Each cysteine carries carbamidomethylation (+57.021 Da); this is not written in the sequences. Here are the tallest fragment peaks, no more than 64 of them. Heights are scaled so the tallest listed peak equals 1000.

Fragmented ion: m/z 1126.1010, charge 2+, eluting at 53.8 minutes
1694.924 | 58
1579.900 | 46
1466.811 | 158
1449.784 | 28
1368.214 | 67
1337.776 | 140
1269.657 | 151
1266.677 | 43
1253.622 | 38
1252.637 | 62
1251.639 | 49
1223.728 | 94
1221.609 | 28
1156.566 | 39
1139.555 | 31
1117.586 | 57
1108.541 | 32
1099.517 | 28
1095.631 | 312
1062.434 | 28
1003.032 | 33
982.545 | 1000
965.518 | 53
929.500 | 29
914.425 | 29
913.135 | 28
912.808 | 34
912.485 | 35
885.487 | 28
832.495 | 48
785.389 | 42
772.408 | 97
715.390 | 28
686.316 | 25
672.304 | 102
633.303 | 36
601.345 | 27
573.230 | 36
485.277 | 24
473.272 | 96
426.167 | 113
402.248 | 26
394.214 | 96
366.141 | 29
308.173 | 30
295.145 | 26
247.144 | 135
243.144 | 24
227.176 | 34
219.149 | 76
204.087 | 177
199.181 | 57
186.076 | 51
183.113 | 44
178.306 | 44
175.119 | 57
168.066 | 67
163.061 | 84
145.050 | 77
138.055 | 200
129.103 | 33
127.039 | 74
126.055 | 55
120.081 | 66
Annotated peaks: [(175.119, "y1+"), (402.248, "y3+"), (601.345, "y5+"), (715.390, "y6+"), (772.408, "y7+"), (885.487, "y8+"), (982.545, "y9+"), (1095.631, "y10+"), (1223.728, "y11+"), (1337.776, "y12+"), (1466.811, "y13+"), (1579.900, "y14+"), (1694.924, "y15+"), (929.500, "y16++"), (1003.032, "y17++"), (247.144, "b2+"), (394.214, "b3+"), (672.304, "b5+"), (785.389, "b6+"), (914.425, "b7+"), (1156.566, "b9+"), (1269.657, "b10+"), (965.518, "y9-NH3+"), (1449.784, "y13-NH3+"), (1139.555, "b9-NH3+"), (1251.639, "b10-H2O+"), (1252.637, "b10-NH3+"), (219.149, "a2+"), (1117.586, "p-NH3++"), (243.144, "int. NK"), (295.145, "int. FF"), (426.167, "int. FYD"), (485.277, "int. IENK"), (120.081, "imm. F")]
Best candidate: VFFYDIENKLPLGNAQQVR [0.99]
Error: +3.4 ppm
Backbone bonds with an ion: 15 of 18

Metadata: The protease used was trypsin. Run on Orbitrap Fusion Lumos, fragmented with HCD.